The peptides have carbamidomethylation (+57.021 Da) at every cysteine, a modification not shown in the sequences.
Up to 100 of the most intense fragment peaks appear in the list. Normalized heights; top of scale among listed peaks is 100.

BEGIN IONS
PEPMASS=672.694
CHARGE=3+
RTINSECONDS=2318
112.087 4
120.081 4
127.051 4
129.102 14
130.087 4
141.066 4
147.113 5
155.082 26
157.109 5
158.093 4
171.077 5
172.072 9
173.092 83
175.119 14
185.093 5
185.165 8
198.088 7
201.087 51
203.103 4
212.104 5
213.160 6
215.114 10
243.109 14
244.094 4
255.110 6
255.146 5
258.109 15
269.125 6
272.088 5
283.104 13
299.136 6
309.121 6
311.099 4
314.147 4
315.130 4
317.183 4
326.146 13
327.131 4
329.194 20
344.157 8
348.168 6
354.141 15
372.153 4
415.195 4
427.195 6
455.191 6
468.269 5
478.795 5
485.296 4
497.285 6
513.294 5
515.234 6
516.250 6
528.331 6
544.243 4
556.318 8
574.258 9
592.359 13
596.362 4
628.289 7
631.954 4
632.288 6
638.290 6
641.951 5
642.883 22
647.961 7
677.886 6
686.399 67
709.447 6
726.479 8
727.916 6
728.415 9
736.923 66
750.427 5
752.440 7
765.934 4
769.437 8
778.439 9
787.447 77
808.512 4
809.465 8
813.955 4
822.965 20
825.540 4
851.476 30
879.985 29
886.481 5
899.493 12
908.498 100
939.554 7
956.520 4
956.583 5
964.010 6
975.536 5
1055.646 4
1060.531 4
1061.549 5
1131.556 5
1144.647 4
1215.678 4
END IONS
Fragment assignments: [(175.119, "y1"), (329.194, "y3"), (485.296, "y4"), (726.479, "y6"), (825.540, "y7"), (956.583, "y8"), (478.795, "y8++"), (1055.646, "y9"), (528.331, "y9++"), (592.359, "y10++"), (642.883, "y11++"), (686.399, "y12++"), (736.923, "y13++"), (787.447, "y14++"), (822.965, "y15++"), (851.476, "y16++"), (879.985, "y17++"), (908.498, "y18++"), (201.087, "b2"), (258.109, "b3"), (315.130, "b4"), (372.153, "b5"), (157.109, "y1-H2O"), (158.093, "y1-NH3"), (215.114, "y2-NH3"), (468.269, "y4-NH3"), (596.362, "y5-NH3"), (709.447, "y6-NH3"), (808.512, "y7-NH3"), (939.554, "y8-NH3"), (677.886, "y12-NH3++"), (727.916, "y13-H2O++"), (728.415, "y13-NH3++"), (778.439, "y14-H2O++"), (813.955, "y15-H2O++"), (899.493, "y18-H2O++"), (964.010, "y19-H2O++"), (354.141, "b5-H2O"), (173.092, "a2"), (344.157, "a5"), (155.082, "internal-PG"), (172.072, "internal-GGG"), (185.093, "internal-TT-H2O"), (185.165, "internal-VI-CO"), (203.103, "internal-TT"), (213.160, "internal-VI"), (243.109, "internal-GGGA"), (244.094, "internal-EGG"), (112.087, "imm(R-NH3)")]
Top hit: AEGGGATTSTQVMVIKRPGR, 99%
Calculated monoisotopic mass: 2015.0582 Da
Matched intensity: 74%
Bonds covered: 16 of 19
Protein match: Methyl-CpG-binding protein 2 (MECP2, P51608)
Species: Homo sapiens

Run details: The sample was taken from Homo sapiens. Experimental condition: clinical group: histologically normal; time: adult; material: gallbladder; extract: basic reversed-phase peptide fractionation; method: basic reversed-phase fractionation, LTQ Orbitrap Elite; fraction: 06. Digested with trypsin. These are HCD spectra.